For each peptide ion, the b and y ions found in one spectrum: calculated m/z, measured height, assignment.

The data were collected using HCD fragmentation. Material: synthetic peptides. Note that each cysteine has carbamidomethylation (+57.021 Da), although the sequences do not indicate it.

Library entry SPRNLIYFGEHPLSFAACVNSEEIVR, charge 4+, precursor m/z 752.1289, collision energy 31
(175.119 : 42) y1
(185.092 : 5) b2
(274.187 : 11) y2
(387.271 : 19) y3
(516.314 : 25) y4
(645.357 : 24) y5
(657.833 : 27) b11(2+)
(681.404 : 15) b6
(706.359 : 16) b12(2+)
(732.389 : 44) y6
(762.902 : 26) b13(2+)
(797.898 : 38) y14(2+)
(806.418 : 31) b14(2+)
(844.468 : 13) b7
(846.425 : 100) y15(2+)
(846.432 : 100) y7
(879.952 : 37) b15(2+)
(911.443 : 26) b24(3+)
(915.470 : 63) b16(2+)
(945.500 : 32) y8
(950.989 : 39) b17(2+)
(979.475 : 7) y17(2+)
(1031.004 : 10) b18(2+)
(1105.531 : 12) y9
(1177.600 : 17) b10
(1314.659 : 23) b11

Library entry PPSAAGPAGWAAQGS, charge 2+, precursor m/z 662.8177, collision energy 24
(106.050 : 3) y1
(163.071 : 4) y2
(291.130 : 39) y3
(353.182 : 8) b4
(362.167 : 19) y4
(424.219 : 15) b5
(433.204 : 15) y5
(481.241 : 7) b6
(649.330 : 24) b8
(706.352 : 24) b9
(844.395 : 2) y9
(892.431 : 86) b10
(901.416 : 8) y10
(963.468 : 100) b11
(1034.505 : 98) b12
(1162.564 : 11) b13

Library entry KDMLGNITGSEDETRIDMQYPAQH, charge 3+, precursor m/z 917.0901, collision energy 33
(156.077 : 100) y1
(244.129 : 14) b2
(284.135 : 9) y2
(355.172 : 5) y3
(375.170 : 9) b3
(452.225 : 42) y4
(488.254 : 8) b4
(545.275 : 4) b5
(615.289 : 10) y5
(659.318 : 4) b6
(680.327 : 3) y11(2+)
(744.849 : 3) y12(2+)
(772.402 : 6) b7
(802.362 : 2) y13(2+)
(824.386 : 1) b15(2+)
(873.450 : 3) b8
(874.388 : 4) y7
(938.441 : 8) b17(2+)
(989.434 : 10) y17(2+)
(1003.962 : 2) b18(2+)
(1045.976 : 2) y18(2+)
(1067.991 : 9) b19(2+)
(1131.508 : 6) y20(2+)
(1149.522 : 7) b20(2+)
(1188.050 : 2) y21(2+)
(1198.049 : 1) b21(2+)
(1233.567 : 3) b22(2+)
(1297.597 : 2) b23(2+)

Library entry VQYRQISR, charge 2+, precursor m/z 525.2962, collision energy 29
(175.119 : 100) y1
(228.134 : 90) b2
(262.151 : 22) y2
(375.235 : 15) y3
(391.198 : 4) b3
(411.733 : 29) y6(2+)
(438.240 : 4) b7(2+)
(475.762 : 18) y7(2+)
(503.294 : 46) y4
(547.299 : 24) b4
(675.357 : 12) b5
(788.441 : 33) b6
(875.473 : 72) b7

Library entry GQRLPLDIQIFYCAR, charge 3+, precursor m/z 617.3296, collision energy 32
(175.119 : 7) y1
(186.087 : 2) b2
(246.156 : 4) y2
(276.666 : 4) b5(2+)
(285.129 : 1) y4(2+)
(333.208 : 2) b6(2+)
(342.188 : 5) b3
(358.663 : 4) y5(2+)
(390.722 : 18) b7(2+)
(406.187 : 16) y3
(415.205 : 1) y6(2+)
(447.264 : 16) b8(2+)
(455.272 : 11) b4
(511.293 : 13) b9(2+)
(552.325 : 1) b5
(567.835 : 3) b10(2+)
(569.250 : 46) y4
(665.409 : 10) b6
(698.358 : 1) y11(2+)
(716.318 : 100) y5
(780.436 : 88) b7
(829.403 : 66) y6
(893.520 : 22) b8
(957.461 : 23) y7
(1021.579 : 26) b9
(1070.545 : 2) y8
(1134.663 : 3) b10
(1185.572 : 2) y9

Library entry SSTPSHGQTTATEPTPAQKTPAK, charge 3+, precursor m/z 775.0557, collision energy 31
(147.113 : 11) y1
(175.071 : 6) b2
(315.203 : 21) y3
(416.250 : 9) y4
(420.751 : 66) y8(2+)
(442.199 : 5) b9(2+)
(492.723 : 5) b10(2+)
(519.801 : 45) y10(2+)
(544.345 : 7) y5
(578.765 : 7) b12(2+)
(597.263 : 6) b6
(643.286 : 5) b13(2+)
(672.404 : 13) y6
(743.441 : 9) y7
(782.343 : 10) b8
(840.494 : 91) y8
(883.390 : 8) b9
(932.482 : 6) y18(2+)
(941.541 : 15) y9
(984.438 : 12) b10
(1024.524 : 16) y20(2+)
(1038.594 : 100) y10
(1055.475 : 19) b11
(1156.523 : 10) b12
(1167.637 : 9) y11
(1285.566 : 42) b13
(1483.666 : 6) b15

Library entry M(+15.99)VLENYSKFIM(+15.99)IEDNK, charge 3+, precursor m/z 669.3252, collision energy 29
(147.113 : 14) y1
(247.111 : 60) b2
(261.156 : 58) y2
(360.195 : 42) b3
(376.183 : 18) y3
(383.176 : 2) y6(2+)
(439.718 : 3) y7(2+)
(489.238 : 7) b4
(505.225 : 18) y4
(513.252 : 3) y8(2+)
(564.773 : 1) b9(2+)
(577.300 : 6) y9(2+)
(603.281 : 6) b5
(618.309 : 21) y5
(620.816 : 13) y10(2+)
(621.315 : 9) b10(2+)
(694.833 : 2) b11(2+)
(702.347 : 21) y11(2+)
(759.369 : 34) y12(2+)
(765.345 : 33) y6
(766.344 : 13) b6
(815.896 : 7) b13(2+)
(823.890 : 54) y13(2+)
(853.376 : 3) b7
(873.410 : 3) b14(2+)
(878.429 : 17) y7
(880.432 : 100) y14(2+)
(929.966 : 9) y15(2+)
(981.471 : 3) b8
(1025.497 : 22) y8
(1128.539 : 3) b9
(1153.592 : 6) y9
(1240.624 : 8) y10
(1241.623 : 7) b10
(1388.659 : 2) b11
(1403.688 : 2) y11

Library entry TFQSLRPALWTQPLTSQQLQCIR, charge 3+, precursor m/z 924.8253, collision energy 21
(175.119 : 23) y1
(249.123 : 7) b2
(288.203 : 8) y2
(377.182 : 3) b3
(448.234 : 31) y3
(516.766 : 3) y8(2+)
(567.290 : 8) y9(2+)
(576.292 : 27) y4
(577.298 : 8) b5
(600.830 : 16) b10(2+)
(651.354 : 17) b11(2+)
(672.359 : 100) y11(2+)
(689.376 : 16) y5
(715.383 : 34) b12(2+)
(733.399 : 22) b6
(736.388 : 11) y12(2+)
(763.909 : 10) b13(2+)
(786.912 : 4) y13(2+)
(817.435 : 21) y6
(820.451 : 18) b14(2+)
(870.975 : 14) b15(2+)
(879.951 : 10) y14(2+)
(901.489 : 4) b8
(914.491 : 5) b16(2+)
(945.493 : 14) y7
(978.521 : 4) b17(2+)
(1014.573 : 21) b9
(1020.538 : 5) y17(2+)
(1032.526 : 31) y8
(1042.550 : 16) b18(2+)
(1098.589 : 3) y18(2+)
(1099.092 : 17) b19(2+)
(1133.573 : 26) y9
(1155.131 : 6) y19(2+)
(1163.121 : 8) b20(2+)
(1198.647 : 4) y20(2+)
(1200.652 : 14) b10
(1243.136 : 8) b21(2+)
(1246.657 : 7) y10
(1262.676 : 3) y21(2+)
(1299.678 : 8) b22(2+)
(1301.700 : 16) b11
(1343.710 : 70) y11
(1429.759 : 49) b12
(1471.769 : 3) y12
(1572.816 : 3) y13
(1639.896 : 4) b14